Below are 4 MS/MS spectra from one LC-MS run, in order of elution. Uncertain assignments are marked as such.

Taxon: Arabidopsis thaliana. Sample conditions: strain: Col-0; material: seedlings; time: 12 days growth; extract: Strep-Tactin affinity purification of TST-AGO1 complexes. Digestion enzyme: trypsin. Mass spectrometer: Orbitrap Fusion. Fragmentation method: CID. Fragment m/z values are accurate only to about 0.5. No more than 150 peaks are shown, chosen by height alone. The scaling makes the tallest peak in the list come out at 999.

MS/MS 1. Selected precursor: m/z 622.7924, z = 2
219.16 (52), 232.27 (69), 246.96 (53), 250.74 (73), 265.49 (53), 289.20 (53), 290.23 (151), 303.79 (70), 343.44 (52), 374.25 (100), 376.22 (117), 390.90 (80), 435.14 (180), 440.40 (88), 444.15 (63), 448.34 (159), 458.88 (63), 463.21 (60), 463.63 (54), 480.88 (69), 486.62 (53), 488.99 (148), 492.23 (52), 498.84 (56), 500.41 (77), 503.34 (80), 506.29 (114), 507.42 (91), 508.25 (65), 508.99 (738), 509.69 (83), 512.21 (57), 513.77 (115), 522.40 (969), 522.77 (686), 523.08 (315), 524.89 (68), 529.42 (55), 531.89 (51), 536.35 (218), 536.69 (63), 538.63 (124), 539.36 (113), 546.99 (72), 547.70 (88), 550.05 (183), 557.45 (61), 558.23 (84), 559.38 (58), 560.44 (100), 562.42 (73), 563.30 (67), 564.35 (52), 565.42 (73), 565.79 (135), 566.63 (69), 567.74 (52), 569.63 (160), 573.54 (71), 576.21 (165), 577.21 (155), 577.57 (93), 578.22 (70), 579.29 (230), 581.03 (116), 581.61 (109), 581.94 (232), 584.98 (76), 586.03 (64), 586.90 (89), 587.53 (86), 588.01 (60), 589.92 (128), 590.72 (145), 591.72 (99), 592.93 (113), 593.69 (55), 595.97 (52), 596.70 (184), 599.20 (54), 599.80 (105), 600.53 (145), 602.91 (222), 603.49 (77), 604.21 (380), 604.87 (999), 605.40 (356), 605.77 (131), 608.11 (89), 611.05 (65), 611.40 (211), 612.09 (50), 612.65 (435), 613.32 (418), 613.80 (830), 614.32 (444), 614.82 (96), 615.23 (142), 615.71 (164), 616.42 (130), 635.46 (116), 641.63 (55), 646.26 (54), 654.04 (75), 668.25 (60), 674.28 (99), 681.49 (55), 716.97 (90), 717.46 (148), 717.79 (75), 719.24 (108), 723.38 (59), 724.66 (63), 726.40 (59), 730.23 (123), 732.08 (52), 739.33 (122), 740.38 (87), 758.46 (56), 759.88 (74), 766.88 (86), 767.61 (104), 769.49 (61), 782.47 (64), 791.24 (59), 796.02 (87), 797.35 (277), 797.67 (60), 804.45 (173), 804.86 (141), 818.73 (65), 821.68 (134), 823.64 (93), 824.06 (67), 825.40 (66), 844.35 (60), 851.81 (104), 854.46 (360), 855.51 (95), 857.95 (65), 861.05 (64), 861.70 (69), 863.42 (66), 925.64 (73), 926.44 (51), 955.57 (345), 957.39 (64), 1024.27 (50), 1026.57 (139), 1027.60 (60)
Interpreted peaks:
y3+	435.14
y4+	506.29
y7+	797.35
y8+	854.46
y9+	955.57
y10+	1026.57
y11++	587.53
b2+	219.16
b3+	290.23
b5+	448.34
b7+	668.25
b8+	739.33
y6-NH3+	723.38
precursor-H2O++	613.80
y8+ isotope	855.51
y10+ isotope	1027.60
Best match: AFATGGYAAMQ(+0.98)R
How sure: 95%
Other contenders: -
Calculated mass: 1243.5656 Da | Explained intensity: 15% | Order not fixed by the main ion series: G6-Y7, M10-R12

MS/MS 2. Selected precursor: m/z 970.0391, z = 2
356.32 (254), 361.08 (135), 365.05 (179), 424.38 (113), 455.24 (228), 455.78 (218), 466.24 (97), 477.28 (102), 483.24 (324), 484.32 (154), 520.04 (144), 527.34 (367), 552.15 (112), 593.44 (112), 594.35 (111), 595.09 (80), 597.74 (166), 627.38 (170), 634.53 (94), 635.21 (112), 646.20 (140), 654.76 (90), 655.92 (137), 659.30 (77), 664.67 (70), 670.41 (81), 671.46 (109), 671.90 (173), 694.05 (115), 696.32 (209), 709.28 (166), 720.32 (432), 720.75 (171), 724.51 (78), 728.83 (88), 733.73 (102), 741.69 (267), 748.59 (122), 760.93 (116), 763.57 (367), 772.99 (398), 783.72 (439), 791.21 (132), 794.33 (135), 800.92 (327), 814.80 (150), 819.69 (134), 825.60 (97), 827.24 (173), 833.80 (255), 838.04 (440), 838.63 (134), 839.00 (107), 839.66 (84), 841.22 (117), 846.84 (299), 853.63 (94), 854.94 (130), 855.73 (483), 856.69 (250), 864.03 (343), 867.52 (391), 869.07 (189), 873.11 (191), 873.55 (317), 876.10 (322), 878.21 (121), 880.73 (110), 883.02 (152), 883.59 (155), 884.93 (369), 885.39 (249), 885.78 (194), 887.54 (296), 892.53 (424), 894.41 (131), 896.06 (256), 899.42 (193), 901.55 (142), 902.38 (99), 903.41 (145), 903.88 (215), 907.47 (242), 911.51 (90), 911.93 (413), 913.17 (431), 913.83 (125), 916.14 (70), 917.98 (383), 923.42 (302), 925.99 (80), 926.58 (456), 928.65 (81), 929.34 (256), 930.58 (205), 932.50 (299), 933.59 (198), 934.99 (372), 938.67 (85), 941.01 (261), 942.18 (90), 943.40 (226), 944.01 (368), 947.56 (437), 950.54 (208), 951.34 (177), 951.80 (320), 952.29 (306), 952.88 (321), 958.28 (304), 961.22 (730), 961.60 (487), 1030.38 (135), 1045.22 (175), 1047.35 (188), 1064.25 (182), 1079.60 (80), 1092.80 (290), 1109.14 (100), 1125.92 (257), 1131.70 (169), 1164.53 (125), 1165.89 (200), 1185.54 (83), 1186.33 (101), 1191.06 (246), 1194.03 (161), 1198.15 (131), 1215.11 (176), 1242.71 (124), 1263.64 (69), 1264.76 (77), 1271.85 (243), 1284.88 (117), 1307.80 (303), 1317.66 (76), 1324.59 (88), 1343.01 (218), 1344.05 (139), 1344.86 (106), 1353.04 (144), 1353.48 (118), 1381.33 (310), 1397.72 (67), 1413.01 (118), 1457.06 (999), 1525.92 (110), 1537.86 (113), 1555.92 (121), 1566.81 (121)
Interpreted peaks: -
Best match: unassigned

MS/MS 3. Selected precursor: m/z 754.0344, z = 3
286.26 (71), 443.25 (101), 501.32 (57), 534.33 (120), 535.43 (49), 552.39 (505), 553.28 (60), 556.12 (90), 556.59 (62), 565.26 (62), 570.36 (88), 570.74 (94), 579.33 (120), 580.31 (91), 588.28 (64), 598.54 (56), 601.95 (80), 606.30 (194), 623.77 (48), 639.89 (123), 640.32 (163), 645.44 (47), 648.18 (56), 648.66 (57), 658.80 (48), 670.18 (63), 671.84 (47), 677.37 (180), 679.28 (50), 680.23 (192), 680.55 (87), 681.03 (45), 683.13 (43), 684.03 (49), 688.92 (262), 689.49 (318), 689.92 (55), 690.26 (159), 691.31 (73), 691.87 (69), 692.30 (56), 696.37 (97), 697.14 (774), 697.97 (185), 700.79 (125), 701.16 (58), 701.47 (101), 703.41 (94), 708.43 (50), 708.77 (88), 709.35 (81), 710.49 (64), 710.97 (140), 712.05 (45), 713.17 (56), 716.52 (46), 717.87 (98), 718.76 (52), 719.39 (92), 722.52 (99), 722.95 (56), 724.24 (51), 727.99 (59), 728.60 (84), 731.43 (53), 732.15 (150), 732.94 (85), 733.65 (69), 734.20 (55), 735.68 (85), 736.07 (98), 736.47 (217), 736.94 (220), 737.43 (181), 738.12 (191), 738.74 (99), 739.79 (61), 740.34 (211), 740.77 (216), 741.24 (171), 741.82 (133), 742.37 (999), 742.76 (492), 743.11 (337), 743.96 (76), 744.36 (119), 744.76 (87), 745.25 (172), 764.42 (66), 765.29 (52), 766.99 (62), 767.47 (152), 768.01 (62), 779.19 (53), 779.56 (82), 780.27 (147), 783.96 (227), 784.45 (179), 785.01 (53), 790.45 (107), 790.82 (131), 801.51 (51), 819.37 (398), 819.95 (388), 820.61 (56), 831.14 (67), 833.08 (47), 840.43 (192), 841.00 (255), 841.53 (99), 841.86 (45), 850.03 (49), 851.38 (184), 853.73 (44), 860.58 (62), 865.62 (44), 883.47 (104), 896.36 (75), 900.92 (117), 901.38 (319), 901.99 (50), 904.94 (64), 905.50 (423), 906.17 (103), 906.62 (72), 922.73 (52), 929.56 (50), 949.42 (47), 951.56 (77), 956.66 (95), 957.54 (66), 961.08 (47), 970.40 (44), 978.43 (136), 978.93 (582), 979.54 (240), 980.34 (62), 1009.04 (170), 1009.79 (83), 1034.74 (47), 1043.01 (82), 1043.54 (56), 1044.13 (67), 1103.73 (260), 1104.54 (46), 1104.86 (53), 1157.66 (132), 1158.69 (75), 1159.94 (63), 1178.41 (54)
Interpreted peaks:
y6+	680.23
y7+	779.56
y12++	640.32
y13++	688.92
y15++	840.43
y17++	978.93
y18++	1043.01
b7+	883.47
b13++	740.77
b14++	790.45
b6-H2O+	709.35
Best match: SSEFEFRPPASNMVYAELGK isolated at M+1
How sure: 90%
Other contenders: -
Calculated mass: 2258.0678 Da | Explained intensity: 11% | Order not fixed by the main ion series: F4-E5, F6-R7, P9-M13, Y15-K20

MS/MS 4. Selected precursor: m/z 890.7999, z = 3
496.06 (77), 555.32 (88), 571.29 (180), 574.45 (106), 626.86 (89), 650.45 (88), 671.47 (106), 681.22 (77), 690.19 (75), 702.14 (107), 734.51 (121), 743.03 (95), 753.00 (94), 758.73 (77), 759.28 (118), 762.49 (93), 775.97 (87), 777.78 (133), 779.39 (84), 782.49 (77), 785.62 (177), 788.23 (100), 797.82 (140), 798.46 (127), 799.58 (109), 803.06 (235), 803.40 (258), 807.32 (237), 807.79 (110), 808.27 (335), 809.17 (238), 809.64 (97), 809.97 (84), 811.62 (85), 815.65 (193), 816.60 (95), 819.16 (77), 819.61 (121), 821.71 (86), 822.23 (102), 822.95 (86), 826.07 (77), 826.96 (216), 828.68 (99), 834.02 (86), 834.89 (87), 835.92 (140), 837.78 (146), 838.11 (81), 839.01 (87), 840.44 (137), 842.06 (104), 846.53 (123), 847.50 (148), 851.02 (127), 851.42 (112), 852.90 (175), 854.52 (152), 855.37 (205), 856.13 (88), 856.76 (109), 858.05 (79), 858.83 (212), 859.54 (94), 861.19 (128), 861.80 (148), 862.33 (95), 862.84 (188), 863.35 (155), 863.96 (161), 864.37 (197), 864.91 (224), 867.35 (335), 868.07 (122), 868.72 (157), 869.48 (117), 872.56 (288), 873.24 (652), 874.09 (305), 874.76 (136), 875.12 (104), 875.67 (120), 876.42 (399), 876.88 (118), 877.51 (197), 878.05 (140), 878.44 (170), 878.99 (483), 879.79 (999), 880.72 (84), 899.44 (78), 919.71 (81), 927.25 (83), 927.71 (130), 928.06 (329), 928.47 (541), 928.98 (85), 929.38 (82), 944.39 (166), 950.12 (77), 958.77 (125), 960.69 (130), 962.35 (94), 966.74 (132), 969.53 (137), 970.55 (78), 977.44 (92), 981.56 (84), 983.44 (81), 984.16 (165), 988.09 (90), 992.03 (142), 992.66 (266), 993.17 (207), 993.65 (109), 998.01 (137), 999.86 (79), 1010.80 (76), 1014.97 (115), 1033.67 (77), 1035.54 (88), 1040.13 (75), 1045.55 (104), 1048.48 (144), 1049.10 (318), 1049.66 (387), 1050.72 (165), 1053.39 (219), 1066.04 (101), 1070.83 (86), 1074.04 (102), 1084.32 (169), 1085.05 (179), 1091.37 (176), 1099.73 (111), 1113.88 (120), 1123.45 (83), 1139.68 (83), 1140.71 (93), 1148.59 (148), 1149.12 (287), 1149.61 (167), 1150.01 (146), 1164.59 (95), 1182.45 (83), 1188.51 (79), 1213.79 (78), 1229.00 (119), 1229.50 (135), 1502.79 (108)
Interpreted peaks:
y8+	981.56
y16++	899.44
y17++	928.47
y18++	992.66
y19++	1049.10
y21++	1148.59
y23+++	858.05
b8+	873.24
b9+	944.39
y19-H2O++	1040.13
b8+ isotope	874.09
Best match: VFQQALQ(+0.98)GAIGTLNSC(+57.02)LSNELHLR
How sure: 40%
Other contenders: VFQQALQGAIGTLNSC(+57.02)LSNELHLR isolated at M+1 15%; VFQQ(+0.98)ALQGAIGTLNSC(+57.02)LSNELHLR 15%; VFQQALQGAIGTLNSC(+57.02)LSN(+0.98)ELHLR 15%; anything else 15%
Source protein: ATP synthase subunit b, chloroplastic (atpF, P56759) | Residues: 144-167